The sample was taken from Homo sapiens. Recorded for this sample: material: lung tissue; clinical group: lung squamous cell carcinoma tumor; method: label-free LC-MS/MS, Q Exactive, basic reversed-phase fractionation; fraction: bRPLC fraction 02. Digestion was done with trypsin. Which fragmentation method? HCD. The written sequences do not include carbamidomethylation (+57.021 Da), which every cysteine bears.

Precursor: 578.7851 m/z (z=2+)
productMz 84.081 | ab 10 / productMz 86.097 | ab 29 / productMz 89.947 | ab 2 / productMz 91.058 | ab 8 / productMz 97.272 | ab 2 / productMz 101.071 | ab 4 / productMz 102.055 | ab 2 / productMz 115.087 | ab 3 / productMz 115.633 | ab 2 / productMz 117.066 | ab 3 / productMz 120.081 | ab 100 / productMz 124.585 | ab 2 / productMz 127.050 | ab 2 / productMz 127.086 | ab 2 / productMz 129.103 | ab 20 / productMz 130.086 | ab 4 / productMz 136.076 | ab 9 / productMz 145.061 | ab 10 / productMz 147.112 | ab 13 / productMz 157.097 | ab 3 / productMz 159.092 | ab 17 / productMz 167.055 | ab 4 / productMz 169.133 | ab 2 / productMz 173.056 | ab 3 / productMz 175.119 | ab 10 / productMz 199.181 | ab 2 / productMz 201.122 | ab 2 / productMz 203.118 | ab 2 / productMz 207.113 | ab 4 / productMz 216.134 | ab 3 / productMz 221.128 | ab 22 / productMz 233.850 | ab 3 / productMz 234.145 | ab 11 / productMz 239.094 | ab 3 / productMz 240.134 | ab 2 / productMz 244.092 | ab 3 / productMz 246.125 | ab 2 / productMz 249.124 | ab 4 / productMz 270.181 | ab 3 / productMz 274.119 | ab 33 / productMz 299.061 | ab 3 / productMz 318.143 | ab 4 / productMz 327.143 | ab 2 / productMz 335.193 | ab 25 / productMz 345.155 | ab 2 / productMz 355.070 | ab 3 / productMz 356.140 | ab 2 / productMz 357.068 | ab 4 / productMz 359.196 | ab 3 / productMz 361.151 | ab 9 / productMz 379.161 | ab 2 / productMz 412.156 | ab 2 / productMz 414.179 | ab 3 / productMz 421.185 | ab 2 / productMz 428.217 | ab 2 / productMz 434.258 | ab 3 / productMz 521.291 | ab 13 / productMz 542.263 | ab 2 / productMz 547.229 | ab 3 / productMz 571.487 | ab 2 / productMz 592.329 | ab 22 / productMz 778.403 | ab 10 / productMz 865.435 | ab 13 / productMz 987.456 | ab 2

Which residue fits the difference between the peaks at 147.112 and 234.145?
Gap of 87.033 observed, consistent with residue mass 87.032 for serine (S).

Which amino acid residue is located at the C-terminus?
Lysine (K).

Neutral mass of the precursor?
1155.556 Da, found by subtracting 1.00728 from the m/z and multiplying the difference by 2.

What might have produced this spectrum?
- (+43.01)-TFSWASVTSK	99%

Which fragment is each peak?
immonium K-NH3 at 84.081 | a_1 at 117.066 | immonium F at 120.081 | y_1-H2O at 129.103 | y_1-NH3 at 130.086 | b_1 at 145.061 | y_1 at 147.112 | immonium W at 159.092 | internal VT at 201.122 | y_2-H2O at 216.134 | y_2 at 234.145 | b_2-H2O at 274.119 | internal SWA-H2O at 327.143 | y_3 at 335.193 | internal SWA at 345.155 | b_3-H2O at 361.151 | b_3 at 379.161 | internal FSW at 421.185 | y_4 at 434.258 | y_5 at 521.291 | b_4-H2O at 547.229 | y_6 at 592.329 | y_7 at 778.403 | y_8 at 865.435

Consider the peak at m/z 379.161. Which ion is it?
The peak at m/z 379.161 is the ion b_3, which here means the first 3 residues (TFS), charge 1+.